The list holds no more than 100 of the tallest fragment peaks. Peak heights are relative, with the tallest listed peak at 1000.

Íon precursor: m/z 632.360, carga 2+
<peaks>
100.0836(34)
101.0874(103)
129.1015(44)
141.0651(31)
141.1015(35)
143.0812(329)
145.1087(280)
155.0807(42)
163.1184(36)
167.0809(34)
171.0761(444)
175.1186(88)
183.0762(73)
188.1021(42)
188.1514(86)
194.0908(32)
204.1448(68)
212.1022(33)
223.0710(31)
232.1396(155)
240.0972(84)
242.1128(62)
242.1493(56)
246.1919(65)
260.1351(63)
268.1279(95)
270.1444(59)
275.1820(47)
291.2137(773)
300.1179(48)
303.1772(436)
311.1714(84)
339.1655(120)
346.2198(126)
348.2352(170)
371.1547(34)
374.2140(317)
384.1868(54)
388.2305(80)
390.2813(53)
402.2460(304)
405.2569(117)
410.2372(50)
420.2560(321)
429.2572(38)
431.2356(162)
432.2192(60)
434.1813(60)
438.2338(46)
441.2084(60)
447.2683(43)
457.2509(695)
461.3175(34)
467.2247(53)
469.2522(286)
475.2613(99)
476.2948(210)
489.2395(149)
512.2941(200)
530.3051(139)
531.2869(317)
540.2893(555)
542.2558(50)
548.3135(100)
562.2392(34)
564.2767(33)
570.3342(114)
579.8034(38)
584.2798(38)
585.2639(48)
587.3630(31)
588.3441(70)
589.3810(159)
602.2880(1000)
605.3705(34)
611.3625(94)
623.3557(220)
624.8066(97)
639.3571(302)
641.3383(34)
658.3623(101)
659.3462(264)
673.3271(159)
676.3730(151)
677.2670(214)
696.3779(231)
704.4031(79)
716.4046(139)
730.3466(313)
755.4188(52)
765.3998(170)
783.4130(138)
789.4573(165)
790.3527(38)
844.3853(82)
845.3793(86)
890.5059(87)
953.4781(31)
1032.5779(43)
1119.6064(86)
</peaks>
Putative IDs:
  [+144.1021]-SAATLQQEK[+144.1021] [firm, 99%]
Elemental formula: C48[13C]6H94N14[15N]2O18; Theoretical neutral mass: 1262.7074 Da; Backbone bonds with an ion: 8 of 8; Species: Homo sapiens; Precursor neutral mass: 1262.705 Da; Residues the ladder does not order: none
Peak assignments: y1+ at 291.2137, y2+ at 420.2560, y3+ at 548.3135, y4+ at 676.3730, y5+ at 789.4573, y6+ at 890.5059, y8+ at 1032.5779, b1+ at 232.1396, b2+ at 303.1772, b3+ at 374.2140, b4+ at 475.2613, b5+ at 588.3441, b6+ at 716.4046, y2-H2O+ at 402.2460, y3-H2O+ at 530.3051, y3-NH3+ at 531.2869, y4-H2O+ at 658.3623, y4-NH3+ at 659.3462, b4-H2O+ at 457.2509, b5-H2O+ at 570.3342, a1+ at 204.1448, a2+ at 275.1820, a3+ at 346.2198, a4+ at 447.2683, p-H2O++ at 623.3557, whole tag at 145.1087

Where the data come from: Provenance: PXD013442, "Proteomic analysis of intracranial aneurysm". Sample species: Homo sapiens. Conditions of this sample: material: brain vessel tissue; groups in itraq mix: control and three intracranial aneurysm subgroups (pooled). Proteins were proteolysed with trypsin. Fragmentation was carried out by HCD, with LTQ Orbitrap as the instrument.